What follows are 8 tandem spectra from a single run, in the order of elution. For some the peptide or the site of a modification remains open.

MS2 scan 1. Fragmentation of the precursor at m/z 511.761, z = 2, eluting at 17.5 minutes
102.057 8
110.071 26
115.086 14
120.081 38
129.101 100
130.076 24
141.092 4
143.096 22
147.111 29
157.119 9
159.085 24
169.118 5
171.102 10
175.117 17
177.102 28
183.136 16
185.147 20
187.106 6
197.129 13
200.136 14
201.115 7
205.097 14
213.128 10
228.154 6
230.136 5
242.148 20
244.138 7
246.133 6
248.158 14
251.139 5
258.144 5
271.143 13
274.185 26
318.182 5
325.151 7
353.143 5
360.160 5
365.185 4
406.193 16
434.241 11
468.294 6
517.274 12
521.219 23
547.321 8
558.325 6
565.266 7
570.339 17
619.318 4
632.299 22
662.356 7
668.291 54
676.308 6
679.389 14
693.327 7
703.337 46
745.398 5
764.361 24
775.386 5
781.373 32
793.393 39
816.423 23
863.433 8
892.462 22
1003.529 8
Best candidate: GFLADQDVR as its M+2 isotope
Match probability: 0.99
Elemental formula: C44H69N13O15 | Calculated monoisotopic mass: 1019.5036 Da | Measured neutral mass: 1021.507 Da (M+2 peak)
Peaks accounted for: 120.081: F immonium, 175.117: y1, 177.102: a2, 205.097: b2, 274.185: y2, 318.182: b3, 517.274: y4, 632.299: b6, 703.337: y6, 816.423: y7

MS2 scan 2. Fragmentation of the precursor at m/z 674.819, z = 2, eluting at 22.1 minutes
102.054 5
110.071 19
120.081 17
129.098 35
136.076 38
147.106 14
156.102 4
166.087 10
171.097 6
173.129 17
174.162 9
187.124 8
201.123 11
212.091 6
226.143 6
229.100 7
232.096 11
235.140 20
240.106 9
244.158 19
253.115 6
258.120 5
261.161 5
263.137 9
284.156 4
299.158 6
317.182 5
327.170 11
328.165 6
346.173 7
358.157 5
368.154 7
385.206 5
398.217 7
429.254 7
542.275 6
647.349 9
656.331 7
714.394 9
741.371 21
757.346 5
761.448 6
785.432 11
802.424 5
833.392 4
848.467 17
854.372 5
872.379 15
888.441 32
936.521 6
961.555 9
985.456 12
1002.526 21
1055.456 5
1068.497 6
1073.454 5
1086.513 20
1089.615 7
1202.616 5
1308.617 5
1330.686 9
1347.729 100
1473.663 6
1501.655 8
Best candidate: VYTIDNSLDHTA
Match probability: 0.80
Other possibilities: another sequence or form, probability 0.20
Measured neutral mass: 1347.623 Da
Peaks accounted for: 110.071: H immonium, 136.076: Y immonium, 235.140: a2, 263.137: b2, 328.165: y3, 346.173: b3-H2O, 757.346: y7, 854.372: y8-H2O, 872.379: y8, 888.441: b8-H2O, 985.456: y9, 1068.497: y10-H2O, 1086.513: y10

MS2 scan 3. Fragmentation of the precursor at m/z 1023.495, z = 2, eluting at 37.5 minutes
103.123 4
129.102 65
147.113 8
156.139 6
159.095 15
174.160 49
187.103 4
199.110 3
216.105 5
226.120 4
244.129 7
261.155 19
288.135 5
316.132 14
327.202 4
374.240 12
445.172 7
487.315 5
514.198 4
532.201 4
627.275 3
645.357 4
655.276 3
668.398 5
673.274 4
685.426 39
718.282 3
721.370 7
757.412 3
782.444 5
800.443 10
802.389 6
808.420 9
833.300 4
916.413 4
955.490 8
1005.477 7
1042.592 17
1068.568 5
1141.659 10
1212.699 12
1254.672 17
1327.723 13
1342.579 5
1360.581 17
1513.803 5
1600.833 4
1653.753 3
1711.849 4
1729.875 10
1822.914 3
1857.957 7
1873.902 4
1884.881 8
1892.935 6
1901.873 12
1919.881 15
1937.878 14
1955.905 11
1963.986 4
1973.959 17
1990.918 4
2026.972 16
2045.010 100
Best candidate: WEESWDAVNKDPTLLNK as its M+1 isotope
Match probability: 0.90
Elemental formula: C92H137N23O30 | Calculated monoisotopic mass: 2043.9902 Da | Measured neutral mass: 2044.975 Da (M+1 peak)
Peaks accounted for: 129.102: y1-H2O, 147.113: y1, 159.095: a1, 244.129: y2-NH3, 261.155: y2, 288.135: a2, 316.132: b2, 374.240: y3, 445.172: b3, 514.198: b4-H2O, 532.201: b4, 668.398: y6-NH3, 685.426: y6, 718.282: b5, 757.412: y13^2+, 782.444: y7-H2O, 800.443: y7, 833.300: b6, 1042.592: y9, 1141.659: y10, 1212.699: y11, 1327.723: y12, 1342.579: b11-H2O, 1360.581: b11, 1513.803: y13, 1600.833: y14, 1653.753: b14-H2O, 1711.849: y15-H2O, 1729.875: y15, 2045.010: prec

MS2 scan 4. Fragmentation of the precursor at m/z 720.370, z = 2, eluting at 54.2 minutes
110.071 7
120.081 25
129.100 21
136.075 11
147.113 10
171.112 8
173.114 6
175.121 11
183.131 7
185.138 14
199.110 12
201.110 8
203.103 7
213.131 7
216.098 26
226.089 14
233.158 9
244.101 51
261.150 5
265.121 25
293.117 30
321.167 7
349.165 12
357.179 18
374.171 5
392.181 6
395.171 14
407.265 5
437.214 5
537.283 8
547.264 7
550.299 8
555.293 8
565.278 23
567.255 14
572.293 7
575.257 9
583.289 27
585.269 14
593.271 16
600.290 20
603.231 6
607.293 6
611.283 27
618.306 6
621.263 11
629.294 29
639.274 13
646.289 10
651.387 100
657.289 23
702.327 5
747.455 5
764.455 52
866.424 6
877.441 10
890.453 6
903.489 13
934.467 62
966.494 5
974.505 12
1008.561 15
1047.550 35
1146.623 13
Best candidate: EYVLGLSMELER as its M+1 isotope
Match probability: 0.75
Other possibilities: another sequence or form, probability 0.25
Measured neutral mass: 1438.725 Da (M+1 peak)
Peaks accounted for: 136.075: Y immonium, 175.121: y1, 265.121: a2, 293.117: b2, 374.171: b3-H2O, 392.181: b3, 877.441: y7, 934.467: y8, 1047.550: y9, 1146.623: y10

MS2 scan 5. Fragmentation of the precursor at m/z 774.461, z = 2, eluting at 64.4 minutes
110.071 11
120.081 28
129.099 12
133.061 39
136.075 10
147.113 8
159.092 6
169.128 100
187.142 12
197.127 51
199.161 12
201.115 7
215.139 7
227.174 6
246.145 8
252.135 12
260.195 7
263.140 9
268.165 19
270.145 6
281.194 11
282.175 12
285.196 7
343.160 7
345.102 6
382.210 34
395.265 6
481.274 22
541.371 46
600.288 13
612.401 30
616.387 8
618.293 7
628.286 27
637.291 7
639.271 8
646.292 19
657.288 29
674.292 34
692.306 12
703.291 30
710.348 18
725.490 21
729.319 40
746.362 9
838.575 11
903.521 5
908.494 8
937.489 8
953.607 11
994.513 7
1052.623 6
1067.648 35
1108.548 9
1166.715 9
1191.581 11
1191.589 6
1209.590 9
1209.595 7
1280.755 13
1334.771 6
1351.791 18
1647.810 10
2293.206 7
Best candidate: [Delta:H(2)C(2)]-AVANVNDIIAPALIK
Match probability: 0.85
Other possibilities: another sequence or form, probability 0.15
Calculated monoisotopic mass: 1546.9083 Da | Measured neutral mass: 1546.907 Da
Peaks accounted for: 147.113: y1, 197.127: b2, 260.195: y2, 268.165: b3, 343.160: int(NDI), 382.210: b4, 395.265: int(IIAP), 481.274: b5, 541.371: y5, 612.401: y6, 710.348: b7, 725.490: y7, 838.575: y8, 953.607: y9, 1067.648: y10, 1166.715: y11, 1280.755: y12, 1334.771: y13-NH3, 1351.791: y13

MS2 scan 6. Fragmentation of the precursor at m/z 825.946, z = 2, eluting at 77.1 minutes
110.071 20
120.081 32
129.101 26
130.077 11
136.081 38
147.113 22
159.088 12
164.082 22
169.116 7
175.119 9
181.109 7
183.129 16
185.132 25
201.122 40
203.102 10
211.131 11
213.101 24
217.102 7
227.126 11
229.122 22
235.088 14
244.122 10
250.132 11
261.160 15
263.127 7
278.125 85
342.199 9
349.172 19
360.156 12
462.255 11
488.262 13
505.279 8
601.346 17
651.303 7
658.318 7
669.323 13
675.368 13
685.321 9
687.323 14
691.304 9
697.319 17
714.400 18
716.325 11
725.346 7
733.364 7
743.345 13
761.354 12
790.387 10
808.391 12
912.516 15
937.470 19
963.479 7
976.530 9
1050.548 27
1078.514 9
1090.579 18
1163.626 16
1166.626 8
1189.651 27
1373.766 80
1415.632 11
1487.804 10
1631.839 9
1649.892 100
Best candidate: [Delta:H(2)C(2)]-HNPLILFDNVISDK
Match probability: 0.85
Other possibilities: another sequence or form, probability 0.15
Calculated monoisotopic mass: 1649.8777 Da | Measured neutral mass: 1649.877 Da
Peaks accounted for: 110.071: H immonium, 120.081: F immonium, 129.101: y1-H2O, 147.113: y1, 164.082: b1, 201.122: int(IS), 250.132: a2, 261.160: int(LF), 278.125: b2, 349.172: y3, 462.255: y4, 488.262: b4, 601.346: b5, 675.368: y6, 790.387: y7, 937.470: y8, 976.530: b8, 1050.548: y9, 1090.579: b9, 1163.626: y10, 1373.766: y12, 1487.804: y13

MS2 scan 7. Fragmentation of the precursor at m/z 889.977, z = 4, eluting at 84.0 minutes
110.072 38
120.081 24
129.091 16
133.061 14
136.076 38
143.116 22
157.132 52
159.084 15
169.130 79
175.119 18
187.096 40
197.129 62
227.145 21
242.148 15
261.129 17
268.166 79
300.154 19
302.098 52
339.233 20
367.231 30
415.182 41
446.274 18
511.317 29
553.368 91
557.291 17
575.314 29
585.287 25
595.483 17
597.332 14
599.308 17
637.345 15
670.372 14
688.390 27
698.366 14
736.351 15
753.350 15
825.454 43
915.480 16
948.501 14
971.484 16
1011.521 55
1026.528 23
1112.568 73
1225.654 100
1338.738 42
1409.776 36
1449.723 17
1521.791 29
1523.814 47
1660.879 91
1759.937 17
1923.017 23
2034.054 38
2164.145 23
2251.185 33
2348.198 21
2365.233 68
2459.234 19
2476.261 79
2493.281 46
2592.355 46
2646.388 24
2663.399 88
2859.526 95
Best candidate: IALGEDVPVAVQNSIQYVHNAILTGEHIEVT[Formyl]AK
Match probability: 0.85
Other possibilities: another sequence or form, probability 0.15
Elemental formula: C158H254N42O51 | Calculated monoisotopic mass: 3555.8573 Da | Measured neutral mass: 3555.879 Da
Peaks accounted for: 110.072: H immonium, 136.076: Y immonium, 157.132: a2, 197.129: int(VP), 268.166: int(PVA), 302.098: int(GED), 415.182: int(LGED), 557.291: y5-H2O, 575.314: y5, 599.308: b6, 670.372: y6-H2O, 688.390: y6, 825.454: y7, 1011.521: y9, 1112.568: y10, 1225.654: y11, 1338.738: y12, 1409.776: y13, 1523.814: y14, 1660.879: y15, 1759.937: y16, 1923.017: y17, 2034.054: b19, 2164.145: y19, 2251.185: y20, 2348.198: y21-NH3, 2365.233: y21, 2476.261: y22-NH3, 2493.281: y22, 2592.355: y23, 2646.388: y24-NH3, 2663.399: y24, 2859.526: y26

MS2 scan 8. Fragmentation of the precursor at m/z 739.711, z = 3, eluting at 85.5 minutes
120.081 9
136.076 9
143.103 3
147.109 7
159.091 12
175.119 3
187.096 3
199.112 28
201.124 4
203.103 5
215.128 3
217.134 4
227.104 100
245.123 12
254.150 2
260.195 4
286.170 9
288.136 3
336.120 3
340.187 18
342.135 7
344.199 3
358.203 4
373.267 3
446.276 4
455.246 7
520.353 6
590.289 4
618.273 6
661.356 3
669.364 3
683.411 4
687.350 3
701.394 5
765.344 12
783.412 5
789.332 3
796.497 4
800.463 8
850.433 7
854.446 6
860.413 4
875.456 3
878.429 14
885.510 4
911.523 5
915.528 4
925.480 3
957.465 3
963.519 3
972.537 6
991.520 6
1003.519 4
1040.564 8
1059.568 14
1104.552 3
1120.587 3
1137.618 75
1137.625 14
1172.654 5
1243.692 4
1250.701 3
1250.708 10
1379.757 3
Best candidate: YGDLLVDVIDSTAAYTQLMK as its M+1 isotope
Match probability: 0.85
Other possibilities: another sequence or form, probability 0.15
Elemental formula: C99H158N22O33S | Calculated monoisotopic mass: 2215.1082 Da | Measured neutral mass: 2216.111 Da (M+1 peak)
Peaks accounted for: 136.076: Y immonium, 336.120: b3, 661.356: b6, 783.412: y6, 854.446: y7, 875.456: b8, 925.480: y8

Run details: The protease used was trypsin.